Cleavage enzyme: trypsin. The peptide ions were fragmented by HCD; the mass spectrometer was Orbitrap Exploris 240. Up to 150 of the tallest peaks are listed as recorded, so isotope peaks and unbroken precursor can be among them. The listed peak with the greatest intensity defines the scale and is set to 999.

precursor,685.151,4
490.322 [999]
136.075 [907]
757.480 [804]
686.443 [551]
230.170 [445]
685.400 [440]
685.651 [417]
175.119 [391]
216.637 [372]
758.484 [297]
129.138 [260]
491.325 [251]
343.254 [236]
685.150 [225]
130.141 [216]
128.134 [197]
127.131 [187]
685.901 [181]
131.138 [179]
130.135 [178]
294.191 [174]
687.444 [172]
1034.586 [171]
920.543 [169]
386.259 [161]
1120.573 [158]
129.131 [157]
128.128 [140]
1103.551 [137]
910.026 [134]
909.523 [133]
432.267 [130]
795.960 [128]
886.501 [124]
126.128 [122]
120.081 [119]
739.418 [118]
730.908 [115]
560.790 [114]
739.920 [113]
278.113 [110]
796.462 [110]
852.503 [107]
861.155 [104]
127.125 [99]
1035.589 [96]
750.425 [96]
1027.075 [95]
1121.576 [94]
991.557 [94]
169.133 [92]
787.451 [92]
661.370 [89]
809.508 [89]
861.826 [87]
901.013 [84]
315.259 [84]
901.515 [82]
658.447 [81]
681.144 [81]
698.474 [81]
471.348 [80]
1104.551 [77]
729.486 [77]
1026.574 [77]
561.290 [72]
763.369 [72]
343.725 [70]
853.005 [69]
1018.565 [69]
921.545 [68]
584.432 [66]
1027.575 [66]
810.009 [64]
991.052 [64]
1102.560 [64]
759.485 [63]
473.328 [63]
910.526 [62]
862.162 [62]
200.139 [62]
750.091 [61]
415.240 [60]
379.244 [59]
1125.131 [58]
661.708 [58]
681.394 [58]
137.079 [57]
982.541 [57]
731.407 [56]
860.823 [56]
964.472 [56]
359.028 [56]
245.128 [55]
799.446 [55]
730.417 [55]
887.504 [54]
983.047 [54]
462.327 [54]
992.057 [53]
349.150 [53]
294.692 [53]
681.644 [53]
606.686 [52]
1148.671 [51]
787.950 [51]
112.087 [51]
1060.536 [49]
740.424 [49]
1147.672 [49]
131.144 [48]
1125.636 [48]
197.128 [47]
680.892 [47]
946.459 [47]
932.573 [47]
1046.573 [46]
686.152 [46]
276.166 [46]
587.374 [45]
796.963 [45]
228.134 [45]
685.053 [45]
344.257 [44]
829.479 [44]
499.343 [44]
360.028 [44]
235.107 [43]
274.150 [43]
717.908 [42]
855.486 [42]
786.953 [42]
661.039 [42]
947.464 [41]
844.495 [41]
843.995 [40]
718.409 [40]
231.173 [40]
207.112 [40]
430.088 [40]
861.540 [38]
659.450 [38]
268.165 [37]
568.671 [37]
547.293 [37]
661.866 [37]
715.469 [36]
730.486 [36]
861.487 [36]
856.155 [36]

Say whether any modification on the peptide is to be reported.
Yes: a TMT 6/10/11-plex tag on the N-terminus and a TMT 6/10/11-plex tag on K10.

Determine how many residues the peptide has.
Residues: 19.

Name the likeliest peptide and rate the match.
[+229.1629]-LFPVAYNLIK[+229.1629]PFLSEDTRR (very strong, 99%)

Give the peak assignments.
{"112.087": "immonium R-NH3", "120.081": "immonium F", "126.128": "reporter", "127.125": "reporter", "127.131": "reporter", "128.128": "reporter", "128.134": "reporter", "129.131": "reporter", "129.138": "reporter", "130.135": "reporter", "130.141": "reporter", "131.138": "reporter", "131.144": "reporter", "136.075": "immonium Y", "137.079": "immonium Y isotope", "169.133": "int PV-CO", "175.119": "y1", "197.128": "int PV", "200.139": "int NL-CO", "207.112": "int AY-CO", "216.637": "y3 2+", "228.134": "int NL", "230.170": "whole tag", "231.173": "whole tag isotope", "235.107": "int AY", "245.128": "int FP", "268.165": "int PVA", "274.150": "y4 2+", "278.113": "int YN", "315.259": "a1", "343.254": "b1", "344.257": "b1 isotope", "349.150": "int AYN", "415.240": "y3-NH3", "432.267": "y3", "462.327": "a2", "471.348": "int IK[+229.1629]", "490.322": "b2", "491.325": "b2 isotope", "547.293": "y4", "560.790": "y9 2+", "561.290": "y9 2+ isotope", "568.671": "y12 3+", "584.432": "int LIK[+229.1629]", "587.374": "b3", "606.686": "y13 3+", "661.039": "y14 3+", "661.370": "y14 3+ isotope", "661.708": "y14 3+ 2nd isotope", "680.892": "precursor-NH3 4+", "681.144": "precursor-NH3 4+ isotope", "681.394": "precursor-NH3 4+ 2nd isotope", "681.644": "precursor-NH3 4+ 3rd isotope", "685.150": "precursor 4+", "685.400": "precursor 4+ isotope", "685.651": "precursor 4+ 2nd isotope", "685.901": "precursor 4+ 3rd isotope", "698.474": "int NLIK[+229.1629]", "715.469": "int IK[+229.1629]PF", "729.486": "a5", "730.417": "y10-H2O 2+", "730.486": "a5 isotope", "730.908": "y10-NH3 2+", "731.407": "y10-NH3 2+ isotope", "739.418": "y10 2+", "739.920": "y10 2+ isotope", "740.424": "y10 2+ 2nd isotope", "750.091": "y17 3+", "750.425": "y17 3+ isotope", "757.480": "b5", "758.484": "b5 isotope", "759.485": "b5 2nd isotope", "763.369": "y6", "786.953": "y11-H2O 2+", "787.451": "y11-NH3 2+", "787.950": "y11-NH3 2+ isotope", "795.960": "y11 2+", "796.462": "y11 2+ isotope", "796.963": "y11 2+ 2nd isotope", "809.508": "b10 2+", "810.009": "b10 2+ isotope", "843.995": "y12-NH3 2+", "844.495": "y12-NH3 2+ isotope", "852.503": "y12 2+", "853.005": "y12 2+ isotope", "901.013": "y13-NH3 2+", "901.515": "y13-NH3 2+ isotope", "909.523": "y13 2+", "910.026": "y13 2+ isotope", "910.526": "y13 2+ 2nd isotope", "920.543": "b6", "921.545": "b6 isotope", "982.541": "y14-NH3 2+", "983.047": "y14-NH3 2+ isotope", "991.052": "y14 2+", "991.557": "y14 2+ isotope", "992.057": "y14 2+ 2nd isotope", "1026.574": "y15 2+", "1027.075": "y15 2+ isotope", "1027.575": "y15 2+ 2nd isotope", "1034.586": "b7", "1035.589": "b7 isotope", "1102.560": "y9-H2O", "1103.551": "y9-NH3", "1104.551": "y9-NH3 isotope", "1120.573": "y9", "1121.576": "y9 isotope", "1147.672": "b8", "1148.671": "b8 isotope"}

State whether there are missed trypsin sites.
Missed sites: 1, after R18.